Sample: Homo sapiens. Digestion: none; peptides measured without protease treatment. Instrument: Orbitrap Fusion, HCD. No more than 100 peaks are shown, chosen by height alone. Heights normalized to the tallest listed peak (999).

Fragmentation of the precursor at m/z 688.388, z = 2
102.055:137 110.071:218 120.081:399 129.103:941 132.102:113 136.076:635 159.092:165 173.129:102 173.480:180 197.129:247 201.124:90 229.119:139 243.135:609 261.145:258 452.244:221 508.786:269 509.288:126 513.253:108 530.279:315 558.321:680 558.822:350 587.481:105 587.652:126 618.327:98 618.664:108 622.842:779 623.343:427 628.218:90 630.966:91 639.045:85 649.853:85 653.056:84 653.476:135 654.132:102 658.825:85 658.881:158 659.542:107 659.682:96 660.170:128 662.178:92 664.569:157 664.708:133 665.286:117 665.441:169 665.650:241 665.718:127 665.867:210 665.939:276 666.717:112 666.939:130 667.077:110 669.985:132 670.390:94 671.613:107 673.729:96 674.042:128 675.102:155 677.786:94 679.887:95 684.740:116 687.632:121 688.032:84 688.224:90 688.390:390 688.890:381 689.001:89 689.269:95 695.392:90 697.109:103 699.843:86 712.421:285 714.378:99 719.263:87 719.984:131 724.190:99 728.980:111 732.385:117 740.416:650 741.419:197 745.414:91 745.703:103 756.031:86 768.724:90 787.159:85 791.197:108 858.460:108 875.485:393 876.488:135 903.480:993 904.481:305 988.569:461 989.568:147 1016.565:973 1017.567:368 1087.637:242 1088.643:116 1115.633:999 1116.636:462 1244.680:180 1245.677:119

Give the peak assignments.
| m/z | ion |
|---|---|
| 132.102 | y1 |
| 261.145 | y2 |
| 530.279 | b4 |
| 740.416 | b6 |
| 903.480 | b7 |
| 452.244 | b7 2+ |
| 1016.565 | b8 |
| 508.786 | b8 2+ |
| 1115.633 | b9 |
| 558.321 | b9 2+ |
| 1244.680 | b10 |
| 622.842 | b10 2+ |
| 243.135 | y2-H2O |
| 513.253 | b4-NH3 |
| 712.421 | a6 |
| 875.485 | a7 |
| 988.569 | a8 |
| 1087.637 | a9 |
| 688.390 | parent 2+ |
| 201.124 | int. VE-CO |
| 229.119 | int. VE |
| 102.055 | E immonium |
| 136.076 | Y immonium |
| 509.288 | b8 2+ 13C |
| 558.822 | b9 2+ 13C |
| 623.343 | b10 2+ 13C |
| 688.890 | parent 2+ 13C |
| 741.419 | b6 13C |
| 876.488 | a7 13C |
| 904.481 | b7 13C |
| 989.568 | a8 13C |
| 1017.567 | b8 13C |
| 1088.643 | a9 13C |
| 1116.636 | b9 13C |
| 1245.677 | b10 13C |

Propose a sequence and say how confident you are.
- RLMEPIYLVEI	0.99